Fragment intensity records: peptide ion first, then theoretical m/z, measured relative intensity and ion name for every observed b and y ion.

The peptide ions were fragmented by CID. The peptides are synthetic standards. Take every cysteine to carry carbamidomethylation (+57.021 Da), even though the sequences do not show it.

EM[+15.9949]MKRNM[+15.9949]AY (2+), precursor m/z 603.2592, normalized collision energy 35
> 512.722,100.0 "b8++"
> 408.126,15.5 "b3"
> 929.433,8.6 "y7"
> 670.298,8.1 "y5"
> 514.197,6.8 "y4"
> 477.204,6.6 "b7++"
> 277.085,5.8 "b2"
> 798.393,5.2 "y6"
> 536.221,5.0 "b4"
> 692.322,4.4 "b5"
> 253.118,3.9 "y2"
> 400.154,2.4 "y3"
> 182.081,2.3 "y1"
> 1024.437,2.2 "b8"
> 806.365,0.5 "b6"
> 1076.469,0.4 "y8"
> 953.400,0.4 "b7"
> 346.665,0.3 "b5++"

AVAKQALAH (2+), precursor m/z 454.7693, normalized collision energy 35
> 156.077,100.0 "y1"
> 753.462,35.7 "b8"
> 738.426,23.5 "y7"
> 369.716,23.5 "y7++"
> 411.235,18.3 "y4"
> 171.113,12.7 "b2"
> 569.341,11.7 "b6"
> 419.251,11.2 "y8++"
> 682.425,10.5 "b7"
> 227.114,9.8 "y2"
> 667.389,7.9 "y6"
> 539.294,7.9 "y5"
> 498.303,6.9 "b5"
> 370.245,6.2 "b4"
> 340.198,5.2 "y3"
> 242.150,4.6 "b3"
> 334.198,4.4 "y6++"
> 377.235,4.1 "b8++"
> 285.174,3.7 "b6++"
> 270.150,3.6 "y5++"
> 837.494,0.8 "y8"
> 206.121,0.4 "y4++"

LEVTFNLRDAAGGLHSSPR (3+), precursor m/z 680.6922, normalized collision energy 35
> 899.471,100.0 "y17++"
> 849.937,63.4 "y16++"
> 963.993,18.2 "y18++"
> 583.295,16.5 "y5"
> 799.413,13.9 "y15++"
> 725.879,13.4 "y14++"
> 668.858,12.6 "y13++"
> 797.920,11.4 "b15++"
> 243.134,11.0 "b2"
> 446.236,10.7 "y4"
> 476.752,9.6 "y10++"
> 810.422,9.2 "y8"
> 841.436,8.7 "b16++"
> 405.714,5.1 "y8++"
> 881.459,5.0 "y9"
> 292.151,4.4 "y5++"
> 672.849,4.4 "b13++"
> 1088.573,3.8 "b9"
> 1457.775,3.5 "b14"
> 612.316,3.1 "y12++"
> 359.204,2.7 "y3"
> 644.338,2.7 "b12++"
> 753.400,2.6 "y7"
> 377.204,2.4 "y7++"
> 696.379,2.3 "y6"
> 342.202,2.3 "b3"
> 933.479,2.2 "b18++"
> 580.309,2.1 "b10++"
> 884.952,1.9 "b17++"
> 1230.648,1.9 "b11"
> 441.233,1.9 "y9++"
> 729.391,1.8 "b14++"
> 615.828,1.8 "b11++"
> 952.496,1.7 "y10"
> 1159.611,1.7 "b10"
> 443.250,1.7 "b4"
> 1344.691,1.6 "b13"
> 534.265,1.5 "y11++"
> 590.318,1.2 "b5"
> 544.790,1.2 "b9++"
> 1067.523,1.1 "y11"
> 272.172,1.1 "y2"
> 973.547,1.1 "b8"
> 348.693,1.0 "y6++"
> 817.445,0.7 "b7"
> 704.361,0.7 "b6"
> 1287.669,0.7 "b12"
> 487.277,0.6 "b8++"
> 1336.708,0.1 "y13"
> 1223.624,0.1 "y12"

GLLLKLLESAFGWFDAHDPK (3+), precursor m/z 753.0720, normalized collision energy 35
> 638.460,100.0 "b6"
> 1056.052,80.5 "b19++"
> 829.384,66.3 "y7"
> 244.166,66.0 "y2"
> 682.315,62.1 "y6"
> 689.315,57.1 "y12++"
> 714.916,50.5 "b13++"
> 987.510,45.4 "y17++"
> 1072.485,36.7 "y9"
> 525.376,36.0 "b5"
> 866.920,35.4 "y15++"
> 1015.463,35.3 "y8"
> 950.012,35.1 "b17++"
> 610.280,35.0 "y10++"
> 567.289,33.5 "y5"
> 880.587,29.2 "b8"
> 508.235,29.2 "y8++"
> 593.366,28.3 "b11++"
> 930.968,28.0 "y16++"
> 810.378,27.7 "y14++"
> 484.313,23.5 "b9++"
> 1242.746,23.3 "b12"
> 1185.724,21.8 "b11"
> 967.619,21.1 "b9"
> 397.281,20.1 "b4"
> 881.482,20.0 "b16++"
> 1038.656,19.0 "b10"
> 645.799,15.5 "y11++"
> 284.148,15.0 "y5++"
> 284.197,15.0 "b3"
> 1219.553,14.4 "y10"
> 415.196,14.0 "y7++"
> 496.251,13.7 "y4"
> 788.450,10.1 "b14++"
> 359.193,10.0 "y3"
> 341.661,9.4 "y6++"
> 1377.622,9.4 "y12"
> 1428.825,8.6 "b13"
> 1100.594,8.3 "y19++"
> 376.276,7.4 "b7++"
> 263.192,4.7 "b5++"
> 1761.957,2.8 "b16"
> 1619.749,2.5 "y14"
> 1575.893,2.5 "b14"
> 1690.920,2.2 "b15"
> 1290.590,1.6 "y11"
> 753.836,0.6 "y13++"

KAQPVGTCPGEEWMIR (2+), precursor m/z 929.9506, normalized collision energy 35
> 865.903,100.0 "y15++"
> 1571.698,61.9 "b14"
> 1531.703,54.0 "y13"
> 766.355,40.1 "y13++"
> 288.203,38.9 "y2"
> 1335.582,32.7 "y11"
> 1017.482,32.2 "y8"
> 734.365,23.8 "y5"
> 830.385,21.1 "y14++"
> 1177.513,18.9 "y9"
> 717.829,15.5 "y12++"
> 842.419,15.4 "b8"
> 1125.536,14.5 "b11"
> 1684.782,13.3 "b15"
> 605.323,11.5 "y4"
> 509.245,9.6 "y8++"
> 627.793,9.6 "b12++"
> 581.341,8.9 "b6"
> 328.198,8.9 "b3"
> 786.353,8.7 "b14++"
> 1278.561,8.5 "y10"
> 1434.650,7.2 "y12"
> 1254.578,6.3 "b12"
> 668.295,6.3 "y11++"
> 939.472,5.3 "b9"
> 524.319,5.0 "b5"
> 996.493,4.7 "b10"
> 589.260,4.5 "y9++"
> 470.239,4.5 "b9++"
> 682.388,4.3 "b7"
> 863.408,3.9 "y6"
> 720.832,3.2 "b13++"
> 419.243,3.1 "y3"
> 563.271,2.6 "b11++"
> 1730.799,1.6 "y15"
> 425.251,0.8 "b4"
> 1659.762,0.4 "y14"

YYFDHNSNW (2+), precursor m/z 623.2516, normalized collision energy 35
> 1041.406,100.0 "b8"
> 919.369,75.1 "y7"
> 521.207,33.2 "b8++"
> 327.134,31.4 "b2"
> 205.097,23.6 "y1"
> 927.363,23.4 "b7"
> 772.301,12.4 "y6"
> 840.331,9.6 "b6"
> 319.140,9.4 "y2"
> 726.288,7.8 "b5"
> 541.720,6.9 "y8++"
> 589.229,6.7 "b4"
> 657.274,6.1 "y5"
> 1082.433,5.6 "y8"
> 474.202,5.1 "b3"
> 520.215,4.4 "y4"
> 460.188,3.9 "y7++"
> 406.172,2.3 "y3"
> 420.669,0.5 "b6++"
> 329.141,0.2 "y5++"

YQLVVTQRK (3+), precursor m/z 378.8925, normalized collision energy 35
> 422.274,100.0 "y7++"
> 292.129,17.5 "b2"
> 486.303,12.5 "y8++"
> 365.732,5.9 "y6++"
> 316.198,3.9 "y5++"
> 147.113,3.9 "y1"
> 532.320,3.1 "y4"
> 631.389,2.6 "y5"
> 504.282,1.9 "b4"
> 266.664,1.6 "y4++"
> 405.213,1.5 "b3"
> 431.272,1.2 "y3"
> 494.782,0.4 "b8++"
> 603.350,0.4 "b5"
> 303.214,0.4 "y2"
> 730.457,0.2 "y6"
> 216.140,0.1 "y3++"
> 843.541,0.1 "y7"
> 832.456,0.1 "b7"
> 704.398,0.1 "b6"

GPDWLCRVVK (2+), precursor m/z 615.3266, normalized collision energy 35
> 480.776,100.0 "y7++"
> 1083.540,70.7 "b9"
> 661.381,42.4 "y5"
> 984.472,36.4 "b8"
> 492.740,32.1 "b8++"
> 774.465,30.9 "y6"
> 538.289,21.0 "y8++"
> 542.274,19.8 "b9++"
> 960.545,17.5 "y7"
> 569.272,15.1 "b5"
> 270.108,13.5 "b3"
> 501.351,12.1 "y4"
> 885.404,11.6 "b7"
> 246.181,10.2 "y2"
> 586.816,10.1 "y9++"
> 456.188,9.4 "b4"
> 1075.572,8.0 "y8"
> 443.205,5.0 "b7++"
> 345.250,3.1 "y3"
> 729.302,2.2 "b6"
> 387.736,0.5 "y6++"
> 331.194,0.1 "y5++"